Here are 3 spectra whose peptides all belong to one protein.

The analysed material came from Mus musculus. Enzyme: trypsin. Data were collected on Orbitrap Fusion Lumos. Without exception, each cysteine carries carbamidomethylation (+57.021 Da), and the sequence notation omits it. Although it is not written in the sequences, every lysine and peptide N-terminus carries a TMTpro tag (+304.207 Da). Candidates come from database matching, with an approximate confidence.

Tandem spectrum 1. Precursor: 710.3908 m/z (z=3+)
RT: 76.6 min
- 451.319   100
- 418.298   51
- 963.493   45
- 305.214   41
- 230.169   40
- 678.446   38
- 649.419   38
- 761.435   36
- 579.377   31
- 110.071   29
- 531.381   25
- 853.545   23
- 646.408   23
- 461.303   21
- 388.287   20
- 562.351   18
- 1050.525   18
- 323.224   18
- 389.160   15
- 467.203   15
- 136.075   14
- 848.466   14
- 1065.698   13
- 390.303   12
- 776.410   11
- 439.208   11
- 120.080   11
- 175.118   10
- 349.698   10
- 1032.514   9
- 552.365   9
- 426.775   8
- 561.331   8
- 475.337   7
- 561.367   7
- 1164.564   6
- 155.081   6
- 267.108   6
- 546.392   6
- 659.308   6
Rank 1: ILDDSDSNTSVVQK, probability 0.99
Fragment ions: 305.214 tag ion | 390.303 a1 | 418.298 b1 | 451.319 y1 | 531.381 b2 | 561.367 y2-H2O | 562.351 y2-NH3 | 579.377 y2 | 646.408 b3 | 678.446 y3 | 761.435 b4 | 848.466 b5 | 963.493 b6 | 1032.514 b7-H2O | 1050.525 b7 | 1164.564 b8

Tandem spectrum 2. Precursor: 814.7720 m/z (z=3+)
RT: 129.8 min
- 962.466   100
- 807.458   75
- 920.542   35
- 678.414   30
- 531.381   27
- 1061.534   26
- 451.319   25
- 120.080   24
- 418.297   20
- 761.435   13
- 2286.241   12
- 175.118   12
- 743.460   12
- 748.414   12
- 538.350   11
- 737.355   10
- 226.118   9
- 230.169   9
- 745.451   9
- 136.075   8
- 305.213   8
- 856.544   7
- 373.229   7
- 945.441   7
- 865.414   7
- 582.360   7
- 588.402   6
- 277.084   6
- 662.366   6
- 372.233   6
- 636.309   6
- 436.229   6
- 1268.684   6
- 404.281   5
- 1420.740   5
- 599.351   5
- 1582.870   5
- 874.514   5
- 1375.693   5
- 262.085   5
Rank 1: IIM[Oxidation]ELFSNIVPQTAENFR, probability 0.99
Fragment ions: 120.080 imm(F) | 175.118 y1 | 226.118 PQ internal | 277.084 M[Oxidation]E internal | 305.213 tag ion | 418.297 b1 | 436.229 y3 | 531.381 b2 | 636.309 y5 | 678.414 b3 | 737.355 y6 | 743.460 b4-CH4SO | 807.458 b4 | 856.544 b5-CH4SO | 865.414 y7 | 920.542 b5 | 945.441 y8-NH3 | 962.466 y8 | 1061.534 y9 | 1268.684 b8 | 1375.693 y12

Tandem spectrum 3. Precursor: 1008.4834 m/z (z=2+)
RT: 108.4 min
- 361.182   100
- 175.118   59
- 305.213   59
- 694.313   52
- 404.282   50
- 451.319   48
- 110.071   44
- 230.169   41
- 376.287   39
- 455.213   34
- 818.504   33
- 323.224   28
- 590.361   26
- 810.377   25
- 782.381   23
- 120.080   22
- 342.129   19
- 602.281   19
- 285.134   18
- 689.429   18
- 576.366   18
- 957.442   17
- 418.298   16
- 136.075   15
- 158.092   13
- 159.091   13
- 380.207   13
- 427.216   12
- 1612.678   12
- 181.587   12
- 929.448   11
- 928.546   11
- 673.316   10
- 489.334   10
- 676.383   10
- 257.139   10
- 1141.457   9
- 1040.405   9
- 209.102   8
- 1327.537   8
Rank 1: VWVWTACDFADGER, probability 0.99
Fragment ions: 120.080 imm(F) | 158.092 y1-NH3 | 159.091 imm(W) | 175.118 y1 | 305.213 tag ion | 361.182 y3 | 376.287 a1 | 404.282 b1 | 590.361 b2 | 689.429 b3 | 694.313 y6 | 1040.405 y9 | 1141.457 y10 | 1327.537 y11 | 1612.678 y13

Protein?
E3 SUMO-protein ligase RanBP2 (Ranbp2, Q9ERU9).